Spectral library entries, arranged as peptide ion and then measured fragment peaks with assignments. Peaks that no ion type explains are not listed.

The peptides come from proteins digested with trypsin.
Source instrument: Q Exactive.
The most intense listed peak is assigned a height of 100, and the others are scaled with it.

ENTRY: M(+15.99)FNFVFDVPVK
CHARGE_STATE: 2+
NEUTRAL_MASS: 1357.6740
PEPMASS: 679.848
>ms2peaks
120.08 Th / 100 Imm-F
129.10 Th / 41 y1-H2O
130.09 Th / 17 y1-NH3
147.11 Th / 37 y1
169.13 Th / 28 int. VP-CO
197.13 Th / 22 int. VP
219.15 Th / 10 int. FV-CO
231.11 Th / 19 b2-CH4SO
234.12 Th / 6 int. FN-CO
246.18 Th / 10 y2
247.14 Th / 8 int. FV
262.12 Th / 17 int. FN
263.10 Th / 3 int. FD
267.12 Th / 39 a2
295.11 Th / 26 b2
343.23 Th / 84 y3
345.16 Th / 5 b3-CH4SO
361.19 Th / 5 int. NFV
362.17 Th / 11 int. VFD
409.15 Th / 9 b3
442.30 Th / 21 y4
556.22 Th / 3 b4
557.33 Th / 4 y5
704.40 Th / 9 y6
//
Certainty: 99%